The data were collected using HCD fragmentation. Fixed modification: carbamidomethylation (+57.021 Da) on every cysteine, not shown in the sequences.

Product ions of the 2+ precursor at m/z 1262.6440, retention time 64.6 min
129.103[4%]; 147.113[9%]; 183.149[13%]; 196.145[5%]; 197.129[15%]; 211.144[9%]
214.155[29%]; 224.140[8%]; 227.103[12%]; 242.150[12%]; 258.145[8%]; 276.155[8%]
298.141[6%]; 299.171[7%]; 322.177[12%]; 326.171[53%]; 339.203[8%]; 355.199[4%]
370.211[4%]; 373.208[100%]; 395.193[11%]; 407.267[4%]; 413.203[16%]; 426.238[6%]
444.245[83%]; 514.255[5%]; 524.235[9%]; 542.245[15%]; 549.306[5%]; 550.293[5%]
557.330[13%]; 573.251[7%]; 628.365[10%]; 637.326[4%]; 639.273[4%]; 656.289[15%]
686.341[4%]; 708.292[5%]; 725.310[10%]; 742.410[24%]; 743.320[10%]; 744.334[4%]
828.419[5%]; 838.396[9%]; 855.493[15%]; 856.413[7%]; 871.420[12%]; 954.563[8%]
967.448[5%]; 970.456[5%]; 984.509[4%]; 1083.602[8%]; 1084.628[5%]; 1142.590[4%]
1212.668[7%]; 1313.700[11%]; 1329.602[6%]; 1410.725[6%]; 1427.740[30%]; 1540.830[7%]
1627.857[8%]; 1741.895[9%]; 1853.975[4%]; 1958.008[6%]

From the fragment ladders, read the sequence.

With a charge of 2+, the precursor at m/z 1262.6440 amounts to 2523.273 Da as a neutral molecule.

From the C-terminus, the y series, with water plus one proton (19.018) as its origin:
y1 147.113: +128.095 = K
y2 276.155: +129.042 = E
y3 373.208: +97.053 = P
y4 444.245: +71.037 = A
y5 557.330: +113.085 = L/I
y6 628.365: +71.035 = A
y7 742.410: +114.045 = N
y8 855.493: +113.083 = L/I
y9 954.563: +99.070 = V
y10 1083.602: +129.039 = E
y12 1313.700: +230.098 = possibly E + T, or M + V
y13 1427.740: +114.040 = N
y14 1540.830: +113.090 = L/I
y15 1627.857: +87.027 = S
y16 1741.895: +114.038 = N
Remaining mass between the last y ion and MH+: 782.39 = a gap of unknown composition

Starting from a proton (1.007), the b series reads from the N-terminus:
b2 242.150: +241.143 = possibly L/I + Q
b3 339.203: +97.053 = P

Between the cleavages of b 339.203 and y 1741.895, by the precursor mass: 444.19 = a gap of unknown composition

Together the steps give (241.143 Da)P(444.19 Da)NSLN(230.098 Da)EVLNALAPEK, with each open stretch written as its mass. Any L could be I.

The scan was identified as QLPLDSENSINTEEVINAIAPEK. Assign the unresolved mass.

Gap 241.143 -> QL (241.143)
Gap 444.19 -> LDSE (444.186)
Gap 230.098 -> TE (230.090)
Peptide mass: 2523.270 Da (calculated).

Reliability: confident
Labelled peaks: 147.113 y1, 276.155 y2, 373.208 y3, 444.245 y4, 557.330 y5, 628.365 y6, 742.410 y7, 855.493 y8, 954.563 y9, 1083.602 y10, 1313.700 y12, 1427.740 y13, 1540.830 y14, 1627.857 y15, 1741.895 y16, 242.150 b2, 339.203 b3, 129.103 y1-H2O, 258.145 y2-H2O, 355.199 y3-H2O, 426.238 y4-H2O, 1410.725 y13-NH3, 224.140 b2-H2O, 322.177 b3-NH3, 549.306 b5-H2O, 550.293 b5-NH3, 637.326 b6-NH3, 214.155 a2, 183.149 internal-LP-CO, 211.144 internal-LP, 227.103 internal-PE, 298.141 internal-APE, 299.171 internal-INA, 326.171 internal-PLD, 370.211 internal-NAIA, 413.203 internal-PLDS, 542.245 internal-PLDSE, 656.289 internal-PLDSEN